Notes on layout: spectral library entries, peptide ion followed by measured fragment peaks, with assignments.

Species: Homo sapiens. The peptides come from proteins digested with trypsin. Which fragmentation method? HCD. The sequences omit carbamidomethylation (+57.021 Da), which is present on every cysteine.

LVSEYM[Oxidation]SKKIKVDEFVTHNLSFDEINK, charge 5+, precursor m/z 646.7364
<peaks>
110.072 -> I=105 imm(H)
120.082 -> I=135 imm(F)
129.103 -> I=321 y1-H2O
130.087 -> I=52 y1-NH3
136.076 -> I=181 imm(Y)
147.114 -> I=120 y1
157.134 -> I=66
185.130 -> I=86
185.166 -> I=781 a2
187.108 -> I=41
189.088 -> I=85
213.161 -> I=220 b2
215.104 -> I=44
217.083 -> I=116
226.120 -> I=82
228.135 -> I=37
244.130 -> I=45 y2-NH3
245.078 -> I=47
249.124 -> I=45
261.157 -> I=165 y2
361.181 -> I=96
374.248 -> I=40
380.146 -> I=36 internal SEY
433.243 -> I=54
444.212 -> I=39
503.285 -> I=72 y4
504.324 -> I=93
532.311 -> I=71
556.297 -> I=56 b14+++
569.807 -> I=182
570.056 -> I=204
603.349 -> I=115
605.833 -> I=52
608.805 -> I=65 y10++
618.313 -> I=54 y5
663.346 -> I=46
679.012 -> I=109 y17+++
685.011 -> I=180
701.114 -> I=58
701.363 -> I=120
701.610 -> I=71
713.375 -> I=43
718.029 -> I=38
718.375 -> I=44
721.356 -> I=212
721.711 -> I=45
729.369 -> I=36
731.413 -> I=67
739.133 -> I=103
739.382 -> I=120
739.633 -> I=128
746.392 -> I=77
750.640 -> I=40
750.878 -> I=113
751.129 -> I=144
751.378 -> I=132
751.614 -> I=84
755.134 -> I=588
755.383 -> I=999
755.631 -> I=753
759.406 -> I=53 y19+++
760.066 -> I=38
765.379 -> I=93 y6
769.022 -> I=50
770.328 -> I=40
776.146 -> I=46
779.902 -> I=107
780.152 -> I=141
780.400 -> I=135
782.398 -> I=42 y13++
785.406 -> I=36
801.403 -> I=49
831.449 -> I=53
835.398 -> I=77
836.418 -> I=46
839.077 -> I=63
844.934 -> I=39
845.435 -> I=47
846.931 -> I=57
847.420 -> I=41
851.440 -> I=39
852.416 -> I=304 y7
861.931 -> I=44
882.099 -> I=42
882.430 -> I=99
892.454 -> I=37
901.460 -> I=76
904.434 -> I=55 y15++
919.456 -> I=48
934.486 -> I=57 y23+++
953.966 -> I=70 y16++
965.501 -> I=121 y8
968.486 -> I=44
981.510 -> I=101
1018.014 -> I=49 y17++
1079.541 -> I=111 y9
1110.552 -> I=140
1181.586 -> I=82
1323.146 -> I=46
1323.630 -> I=41
</peaks>
Reliability: 99%